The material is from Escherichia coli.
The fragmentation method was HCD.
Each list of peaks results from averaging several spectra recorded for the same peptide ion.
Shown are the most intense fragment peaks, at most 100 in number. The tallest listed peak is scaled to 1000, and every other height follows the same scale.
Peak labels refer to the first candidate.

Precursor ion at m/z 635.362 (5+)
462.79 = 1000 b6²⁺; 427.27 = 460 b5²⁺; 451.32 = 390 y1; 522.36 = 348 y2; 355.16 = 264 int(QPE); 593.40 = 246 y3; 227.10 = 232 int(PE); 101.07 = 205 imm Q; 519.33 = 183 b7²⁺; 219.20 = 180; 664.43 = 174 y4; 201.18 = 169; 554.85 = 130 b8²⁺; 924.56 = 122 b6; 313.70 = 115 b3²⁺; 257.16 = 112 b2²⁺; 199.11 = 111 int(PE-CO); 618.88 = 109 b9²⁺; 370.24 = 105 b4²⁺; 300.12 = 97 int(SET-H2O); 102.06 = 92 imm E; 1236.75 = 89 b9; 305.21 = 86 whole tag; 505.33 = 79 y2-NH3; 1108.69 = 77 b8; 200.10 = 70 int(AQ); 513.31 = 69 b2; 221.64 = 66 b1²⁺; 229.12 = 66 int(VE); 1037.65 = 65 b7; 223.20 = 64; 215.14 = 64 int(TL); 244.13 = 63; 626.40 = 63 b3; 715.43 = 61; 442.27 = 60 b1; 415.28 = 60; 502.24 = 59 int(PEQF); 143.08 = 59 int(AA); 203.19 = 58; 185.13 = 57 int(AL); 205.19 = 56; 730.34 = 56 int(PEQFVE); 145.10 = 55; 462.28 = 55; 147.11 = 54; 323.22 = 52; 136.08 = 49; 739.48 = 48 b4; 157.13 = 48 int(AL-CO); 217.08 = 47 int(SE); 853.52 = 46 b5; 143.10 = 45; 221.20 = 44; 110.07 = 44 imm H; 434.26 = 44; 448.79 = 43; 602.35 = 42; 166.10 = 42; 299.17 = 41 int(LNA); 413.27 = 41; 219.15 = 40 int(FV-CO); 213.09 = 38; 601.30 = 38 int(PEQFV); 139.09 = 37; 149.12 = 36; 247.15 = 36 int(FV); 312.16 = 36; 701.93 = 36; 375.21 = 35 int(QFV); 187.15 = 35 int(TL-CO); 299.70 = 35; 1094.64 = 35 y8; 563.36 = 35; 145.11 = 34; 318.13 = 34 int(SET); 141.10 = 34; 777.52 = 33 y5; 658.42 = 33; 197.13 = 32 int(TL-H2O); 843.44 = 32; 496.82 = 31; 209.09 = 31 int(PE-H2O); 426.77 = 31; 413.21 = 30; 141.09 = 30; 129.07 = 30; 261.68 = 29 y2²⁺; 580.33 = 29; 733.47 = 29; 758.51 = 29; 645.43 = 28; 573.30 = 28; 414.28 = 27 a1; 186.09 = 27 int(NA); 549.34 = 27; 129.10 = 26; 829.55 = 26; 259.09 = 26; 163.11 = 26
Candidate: [iTRAQ8plex]-HALLNAIAQPEQFVEISETLAAAK[iTRAQ8plex]
Match probability: 0.99
Lower-ranked matches: none found
Mods: an iTRAQ 8-plex tag on the N-terminus and an iTRAQ 8-plex tag on K24
Calculated monoisotopic mass: 3171.7753 Da
Matched intensity: 75%
Cleavages seen: 15 of 23
Protein match: Formate dehydrogenase, nitrate-inducible, major subunit (fdnG, P24183)
Protein positions: 907-930
Protein's organism: Escherichia coli
Residues whose order the peaks leave open: P10-I16, S17-T19